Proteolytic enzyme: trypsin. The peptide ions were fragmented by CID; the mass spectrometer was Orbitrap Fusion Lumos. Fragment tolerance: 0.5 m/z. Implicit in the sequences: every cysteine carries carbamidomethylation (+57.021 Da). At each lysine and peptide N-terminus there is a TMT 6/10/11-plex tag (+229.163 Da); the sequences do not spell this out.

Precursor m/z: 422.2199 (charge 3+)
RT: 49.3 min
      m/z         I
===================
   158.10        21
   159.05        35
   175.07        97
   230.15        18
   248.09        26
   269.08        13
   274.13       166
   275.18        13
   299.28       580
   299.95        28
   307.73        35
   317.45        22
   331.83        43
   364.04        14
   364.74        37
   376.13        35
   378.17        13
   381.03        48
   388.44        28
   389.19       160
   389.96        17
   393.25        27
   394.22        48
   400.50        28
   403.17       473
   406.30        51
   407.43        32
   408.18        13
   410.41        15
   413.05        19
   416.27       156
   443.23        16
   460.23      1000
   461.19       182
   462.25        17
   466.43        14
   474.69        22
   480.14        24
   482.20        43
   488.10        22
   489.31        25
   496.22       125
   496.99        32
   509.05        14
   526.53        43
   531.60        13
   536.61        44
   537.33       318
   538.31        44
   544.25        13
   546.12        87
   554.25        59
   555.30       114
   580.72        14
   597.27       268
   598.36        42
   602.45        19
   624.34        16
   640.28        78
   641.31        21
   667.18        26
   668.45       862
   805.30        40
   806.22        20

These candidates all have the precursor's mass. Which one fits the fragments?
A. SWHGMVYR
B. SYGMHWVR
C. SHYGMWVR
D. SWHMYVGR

Best fit: B

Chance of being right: 0.99
Marked peaks:
158.10: y1-NH3
159.05: imm(W)
175.07: y1
274.13: y2
299.28: y4++
364.74: y5++
393.25: y6++
403.17: b5++
416.27: precursor-H2O+++
460.23: y3
461.19: y3 isotope
474.69: y7++
480.14: b2
496.22: b6++
537.33: b3
538.31: b3 isotope
546.12: b7++
597.27: y4
598.36: y4 isotope
668.45: b4
805.30: b5
806.22: b5 isotope